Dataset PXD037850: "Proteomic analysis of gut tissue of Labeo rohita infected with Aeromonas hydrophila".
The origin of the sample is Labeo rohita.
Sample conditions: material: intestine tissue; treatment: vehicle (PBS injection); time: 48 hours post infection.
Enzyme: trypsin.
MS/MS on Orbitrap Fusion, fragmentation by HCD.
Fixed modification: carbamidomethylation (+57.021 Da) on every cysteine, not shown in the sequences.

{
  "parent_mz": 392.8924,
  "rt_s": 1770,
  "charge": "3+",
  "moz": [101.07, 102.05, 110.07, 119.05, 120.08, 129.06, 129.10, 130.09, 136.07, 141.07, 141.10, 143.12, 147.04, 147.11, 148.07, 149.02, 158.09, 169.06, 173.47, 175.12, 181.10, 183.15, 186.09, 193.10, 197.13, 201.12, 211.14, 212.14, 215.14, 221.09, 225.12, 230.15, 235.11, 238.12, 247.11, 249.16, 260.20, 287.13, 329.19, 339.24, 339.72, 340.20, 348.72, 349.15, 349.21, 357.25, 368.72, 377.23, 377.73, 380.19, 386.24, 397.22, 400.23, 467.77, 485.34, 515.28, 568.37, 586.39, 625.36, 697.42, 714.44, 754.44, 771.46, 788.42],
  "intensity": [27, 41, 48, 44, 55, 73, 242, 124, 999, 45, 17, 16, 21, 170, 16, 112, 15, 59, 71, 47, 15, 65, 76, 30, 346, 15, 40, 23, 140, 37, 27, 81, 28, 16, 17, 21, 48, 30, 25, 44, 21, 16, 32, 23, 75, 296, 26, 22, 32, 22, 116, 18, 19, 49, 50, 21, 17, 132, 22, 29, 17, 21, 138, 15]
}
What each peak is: y1 +K at 147.11 | y2 +L at 260.20 | y3 +P at 357.25 | y4 +K at 485.34 | y5 +T at 586.39 | y6 +Q at 714.44 | y7 +G at 771.46 | y7²⁺ at 386.24 | y8²⁺ +Y at 467.77 | y1-H2O at 129.10 | y1-NH3 at 130.09 | y3-H2O at 339.24 | y5-H2O at 568.37 | y6-NH3 at 697.42 | y6-H2O²⁺ at 348.72 | y6-NH3²⁺ at 349.21 | y7-NH3 at 754.44 | y7-H2O²⁺ at 377.23 | y7-NH3²⁺ at 377.73 | b2-H2O at 225.12 | a1 at 102.05 | a2 at 215.14 | GQ-CO internal at 158.09 | PL-CO internal at 183.15 | GQ internal at 186.09 | YG-CO internal at 193.10 | PL internal at 211.14 | TK-H2O internal at 212.14 | YG internal at 221.09 | TK internal at 230.15 | GQT internal at 287.13 | YGQ internal at 349.15 | Q immonium at 101.07 | Y immonium at 136.07
Rank 1: ELYGQTKPLK
Certainty: 99%
Chemical formula: C54H89N13O16
Bond coverage: 8 of 9
Measured neutral mass: 1175.655 Da